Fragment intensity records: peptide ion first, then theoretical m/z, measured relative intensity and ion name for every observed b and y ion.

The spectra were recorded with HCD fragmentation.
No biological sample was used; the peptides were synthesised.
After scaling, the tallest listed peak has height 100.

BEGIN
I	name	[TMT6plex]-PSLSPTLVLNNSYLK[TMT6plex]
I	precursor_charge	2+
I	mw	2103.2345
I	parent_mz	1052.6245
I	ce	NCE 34
idx & mz & abundance & annotation \\
1 & 376.276 & 75.0 & y1+ \\
2 & 414.255 & 42.0 & b2+ \\
3 & 489.360 & 35.0 & y2+ \\
4 & 527.339 & 61.0 & b3+ \\
5 & 614.371 & 100.0 & b4+ \\
6 & 652.423 & 17.0 & y3+ \\
7 & 711.424 & 1.0 & b5+ \\
8 & 739.455 & 17.0 & y4+ \\
9 & 745.943 & 2.0 & y11++ \\
10 & 812.472 & 16.0 & b6+ \\
11 & 853.498 & 19.0 & y5+ \\
12 & 925.556 & 26.0 & b7+ \\
13 & 967.541 & 22.0 & y6+ \\
14 & 1024.624 & 33.0 & b8+ \\
15 & 1080.625 & 27.0 & y7+ \\
16 & 1137.708 & 13.0 & b9+ \\
17 & 1179.693 & 11.0 & y8+ \\
18 & 1251.751 & 7.0 & b10+ \\
19 & 1292.778 & 4.0 & y9+ \\
20 & 1365.794 & 4.0 & b11+ \\
21 & 1393.825 & 1.0 & y10+ \\
22 & 1452.826 & 3.0 & b12+ \\
23 & 1490.878 & 20.0 & y11+ \\
24 & 1577.910 & 10.0 & y12+ \\
25 & 1615.889 & 2.0 & b13+ \\
26 & 1728.973 & 1.0 & b14+ \\
END

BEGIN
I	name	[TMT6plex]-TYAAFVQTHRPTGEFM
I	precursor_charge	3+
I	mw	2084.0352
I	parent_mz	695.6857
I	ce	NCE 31
idx & mz & abundance & annotation \\
1 & 150.058 & 38.0 & y1+ \\
2 & 297.127 & 41.0 & y2+ \\
3 & 331.218 & 6.0 & b1+ \\
4 & 487.729 & 10.0 & y8++ \\
5 & 494.281 & 7.0 & b2+ \\
6 & 538.253 & 8.0 & y9++ \\
7 & 565.318 & 27.0 & b3+ \\
8 & 624.832 & 4.0 & b9++ \\
9 & 636.355 & 100.0 & b4+ \\
10 & 651.817 & 6.0 & y11++ \\
11 & 702.883 & 52.0 & b10++ \\
12 & 783.424 & 92.0 & b5+ \\
13 & 801.933 & 4.0 & b12++ \\
14 & 830.444 & 6.0 & b13++ \\
15 & 837.392 & 22.0 & y7+ \\
16 & 882.492 & 28.0 & b6+ \\
17 & 894.965 & 92.0 & b14++ \\
18 & 968.499 & 19.0 & b15++ \\
19 & 974.451 & 23.0 & y8+ \\
20 & 1010.551 & 8.0 & b7+ \\
21 & 1075.499 & 31.0 & y9+ \\
22 & 1111.599 & 5.0 & b8+ \\
23 & 1203.557 & 21.0 & y10+ \\
24 & 1302.626 & 3.0 & y11+ \\
END

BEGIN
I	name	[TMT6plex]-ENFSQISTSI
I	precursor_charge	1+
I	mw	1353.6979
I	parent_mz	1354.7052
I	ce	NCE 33
idx & mz & abundance & annotation \\
1 & 359.213 & 18.0 & b1+ \\
2 & 473.256 & 24.0 & b2+ \\
3 & 620.324 & 28.0 & b3+ \\
4 & 707.356 & 38.0 & b4+ \\
5 & 835.415 & 100.0 & b5+ \\
6 & 948.499 & 63.0 & b6+ \\
7 & 1035.531 & 31.0 & b7+ \\
8 & 1136.578 & 10.0 & b8+ \\
9 & 1223.611 & 13.0 & b9+ \\
END

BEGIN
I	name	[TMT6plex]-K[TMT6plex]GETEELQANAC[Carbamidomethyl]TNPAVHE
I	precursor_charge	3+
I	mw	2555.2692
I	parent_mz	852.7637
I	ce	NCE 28
idx & mz & abundance & annotation \\
1 & 285.119 & 100.0 & y2+ \\
2 & 384.188 & 18.0 & y3+ \\
3 & 387.250 & 6.0 & b3++ \\
4 & 437.774 & 3.0 & b4++ \\
5 & 455.225 & 2.0 & y4+ \\
6 & 502.295 & 11.0 & b5++ \\
7 & 552.278 & 41.0 & y5+ \\
8 & 566.816 & 35.0 & b6++ \\
9 & 587.428 & 3.0 & b1+ \\
10 & 623.358 & 43.0 & b7++ \\
11 & 656.291 & 2.0 & y12++ \\
12 & 666.321 & 6.0 & y6+ \\
13 & 687.387 & 76.0 & b8++ \\
14 & 712.833 & 2.0 & y13++ \\
15 & 722.906 & 52.0 & b9++ \\
16 & 767.368 & 6.0 & y7+ \\
17 & 773.492 & 2.0 & b3+ \\
18 & 779.927 & 46.0 & b10++ \\
19 & 815.446 & 47.0 & b11++ \\
20 & 895.461 & 19.0 & b12++ \\
21 & 927.399 & 12.0 & y8+ \\
22 & 945.985 & 17.0 & b13++ \\
23 & 998.436 & 9.0 & y9+ \\
24 & 1003.007 & 72.0 & b14++ \\
25 & 1051.533 & 3.0 & b15++ \\
26 & 1087.052 & 32.0 & b16++ \\
27 & 1112.479 & 15.0 & y10+ \\
28 & 1132.625 & 4.0 & b6+ \\
29 & 1136.586 & 39.0 & b17++ \\
30 & 1183.516 & 14.0 & y11+ \\
31 & 1245.709 & 6.0 & b7+ \\
32 & 1311.575 & 4.0 & y12+ \\
33 & 1373.768 & 4.0 & b8+ \\
34 & 1424.659 & 2.0 & y13+ \\
35 & 1444.805 & 3.0 & b9+ \\
END

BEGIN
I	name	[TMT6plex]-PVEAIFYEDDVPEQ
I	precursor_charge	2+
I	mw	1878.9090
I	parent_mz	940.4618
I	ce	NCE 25
idx & mz & abundance & annotation \\
1 & 147.076 & 10.0 & y1+ \\
2 & 276.119 & 4.0 & y2+ \\
3 & 373.172 & 100.0 & y3+ \\
4 & 426.291 & 1.0 & b2+ \\
5 & 472.240 & 1.0 & y4+ \\
6 & 555.334 & 2.0 & b3+ \\
7 & 626.371 & 3.0 & b4+ \\
8 & 739.455 & 9.0 & b5+ \\
9 & 886.524 & 8.0 & b6+ \\
10 & 1049.587 & 5.0 & b7+ \\
11 & 1178.630 & 1.0 & b8+ \\
12 & 1293.656 & 2.0 & b9+ \\
13 & 1408.683 & 15.0 & b10+ \\
14 & 1507.752 & 29.0 & b11+ \\
END

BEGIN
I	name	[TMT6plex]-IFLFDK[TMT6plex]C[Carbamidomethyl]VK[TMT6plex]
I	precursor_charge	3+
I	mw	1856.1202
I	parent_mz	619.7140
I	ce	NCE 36
idx & mz & abundance & annotation \\
1 & 343.254 & 47.0 & b1+ \\
2 & 376.276 & 24.0 & y1+ \\
3 & 475.344 & 10.0 & y2+ \\
4 & 490.323 & 24.0 & b2+ \\
5 & 496.820 & 100.0 & y4++ \\
6 & 554.333 & 7.0 & y5++ \\
7 & 603.407 & 17.0 & b3+ \\
8 & 611.884 & 6.0 & b6++ \\
9 & 627.868 & 16.0 & y6++ \\
10 & 635.375 & 16.0 & y3+ \\
11 & 684.410 & 18.0 & y7++ \\
12 & 691.899 & 10.0 & b7++ \\
13 & 741.433 & 7.0 & b8++ \\
14 & 757.944 & 51.0 & y8++ \\
15 & 865.502 & 47.0 & b5+ \\
16 & 1107.660 & 6.0 & y5+ \\
17 & 1254.728 & 5.0 & y6+ \\
END

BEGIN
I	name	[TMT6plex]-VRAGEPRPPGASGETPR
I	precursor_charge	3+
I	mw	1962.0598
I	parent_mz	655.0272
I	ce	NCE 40
idx & mz & abundance & annotation \\
1 & 175.119 & 40.0 & y1+ \\
2 & 272.172 & 11.0 & y2+ \\
3 & 329.239 & 6.0 & b1+ \\
4 & 371.724 & 11.0 & b5++ \\
5 & 373.219 & 16.0 & y3+ \\
6 & 436.217 & 10.0 & y9++ \\
7 & 484.743 & 26.0 & y10++ \\
8 & 485.340 & 6.0 & b2+ \\
9 & 498.301 & 15.0 & b7++ \\
10 & 611.320 & 100.0 & y12++ \\
11 & 613.398 & 8.0 & b4+ \\
12 & 646.315 & 6.0 & y6+ \\
13 & 739.871 & 6.0 & y15++ \\
14 & 742.441 & 57.0 & b5+ \\
15 & 774.374 & 17.0 & y8+ \\
16 & 795.931 & 22.0 & b14++ \\
17 & 846.455 & 5.0 & b15++ \\
18 & 871.427 & 23.0 & y9+ \\
19 & 894.981 & 11.0 & b16++ \\
20 & 968.480 & 68.0 & y10+ \\
END

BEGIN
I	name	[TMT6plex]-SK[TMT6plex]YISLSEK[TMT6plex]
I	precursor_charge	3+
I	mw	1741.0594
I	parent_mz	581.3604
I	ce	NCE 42
idx & mz & abundance & annotation \\
1 & 317.202 & 24.0 & b1+ \\
2 & 337.734 & 47.0 & b2++ \\
3 & 376.276 & 79.0 & y1+ \\
4 & 419.265 & 100.0 & b3++ \\
5 & 475.807 & 56.0 & b4++ \\
6 & 505.318 & 51.0 & y2+ \\
7 & 519.323 & 71.0 & b5++ \\
8 & 575.865 & 16.0 & b6++ \\
9 & 592.350 & 72.0 & y3+ \\
10 & 619.381 & 16.0 & b7++ \\
11 & 674.460 & 10.0 & b2+ \\
12 & 683.903 & 8.0 & b8++ \\
13 & 705.434 & 22.0 & y4+ \\
14 & 713.440 & 7.0 & y8++ \\
15 & 792.466 & 84.0 & y5+ \\
16 & 837.523 & 13.0 & b3+ \\
17 & 905.551 & 16.0 & y6+ \\
18 & 950.608 & 7.0 & b4+ \\
19 & 1037.640 & 7.0 & b5+ \\
20 & 1068.614 & 9.0 & y7+ \\
21 & 1150.724 & 3.0 & b6+ \\
22 & 1237.756 & 3.0 & b7+ \\
23 & 1366.798 & 2.0 & b8+ \\
END

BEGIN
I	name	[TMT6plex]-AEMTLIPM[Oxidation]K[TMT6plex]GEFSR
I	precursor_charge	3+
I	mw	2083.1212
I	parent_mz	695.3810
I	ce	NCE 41
idx & mz & abundance & annotation \\
1 & 175.119 & 37.0 & y1+ \\
2 & 262.151 & 5.0 & y2+ \\
3 & 301.207 & 26.0 & b1+ \\
4 & 409.219 & 19.0 & y3+ \\
5 & 430.250 & 50.0 & b2+ \\
6 & 476.774 & 7.0 & y6++ \\
7 & 538.262 & 3.0 & y4+ \\
8 & 561.290 & 43.0 & b3+ \\
9 & 595.283 & 11.0 & y5+ \\
10 & 598.818 & 2.0 & y8++ \\
11 & 655.360 & 2.0 & y9++ \\
12 & 662.338 & 100.0 & b4+ \\
13 & 775.422 & 70.0 & b5+ \\
14 & 888.506 & 30.0 & b6+ \\
15 & 952.541 & 5.0 & y6+ \\
16 & 1196.630 & 2.0 & y8+ \\
END

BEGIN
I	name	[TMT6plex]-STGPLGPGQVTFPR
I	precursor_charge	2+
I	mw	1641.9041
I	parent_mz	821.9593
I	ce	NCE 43
idx & mz & abundance & annotation \\
1 & 175.119 & 70.0 & y1+ \\
2 & 272.172 & 64.0 & y2+ \\
3 & 317.202 & 81.0 & b1+ \\
4 & 418.250 & 52.0 & b2+ \\
5 & 419.240 & 24.0 & y3+ \\
6 & 475.271 & 100.0 & b3+ \\
7 & 520.288 & 24.0 & y4+ \\
8 & 572.324 & 17.0 & b4+ \\
9 & 619.356 & 12.0 & y5+ \\
10 & 685.408 & 83.0 & b5+ \\
11 & 742.430 & 92.0 & b6+ \\
12 & 747.415 & 5.0 & y6+ \\
13 & 804.436 & 7.0 & y7+ \\
14 & 896.504 & 19.0 & b8+ \\
15 & 901.489 & 23.0 & y8+ \\
16 & 958.510 & 27.0 & y9+ \\
17 & 1024.562 & 19.0 & b9+ \\
18 & 1071.595 & 5.0 & y10+ \\
19 & 1123.631 & 6.0 & b10+ \\
20 & 1168.647 & 11.0 & y11+ \\
21 & 1225.669 & 15.0 & y12+ \\
22 & 1326.716 & 4.0 & y13+ \\
23 & 1468.800 & 6.0 & b13+ \\
END